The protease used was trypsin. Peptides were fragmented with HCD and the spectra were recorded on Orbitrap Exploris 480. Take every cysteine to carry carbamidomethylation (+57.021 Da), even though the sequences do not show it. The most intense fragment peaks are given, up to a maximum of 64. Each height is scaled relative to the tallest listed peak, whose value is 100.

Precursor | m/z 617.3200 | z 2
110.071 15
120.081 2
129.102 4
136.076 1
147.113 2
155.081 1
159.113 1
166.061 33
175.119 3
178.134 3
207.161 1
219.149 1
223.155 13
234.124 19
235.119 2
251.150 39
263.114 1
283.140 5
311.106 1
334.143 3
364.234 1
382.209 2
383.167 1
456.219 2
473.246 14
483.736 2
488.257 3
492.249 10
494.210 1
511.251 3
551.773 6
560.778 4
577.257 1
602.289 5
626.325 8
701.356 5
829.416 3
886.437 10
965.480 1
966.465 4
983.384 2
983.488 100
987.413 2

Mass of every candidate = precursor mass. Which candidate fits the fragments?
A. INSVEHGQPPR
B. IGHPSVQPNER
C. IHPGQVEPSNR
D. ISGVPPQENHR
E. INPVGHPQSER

Answer: C
Matched b and y ions by option: 2 for A, 4 for B, 10 for C, 2 for D and 2 for E.

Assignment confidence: 0.99
Interpreted peaks:
mz,ion
110.071,immonium H
155.081,internal-PG
175.119,y1
223.155,a2
235.119,internal-HP
251.150,b2
283.140,internal-PGQ
382.209,internal-PGQV
456.219,y4-NH3
473.246,y4
483.736,y9-NH3++
492.249,y9++
511.251,internal-PGQVE
551.773,y10-H2O++
560.778,y10++
602.289,y5
701.356,y6
829.416,y7
886.437,y8
965.480,y9-H2O
966.465,y9-NH3
983.488,y9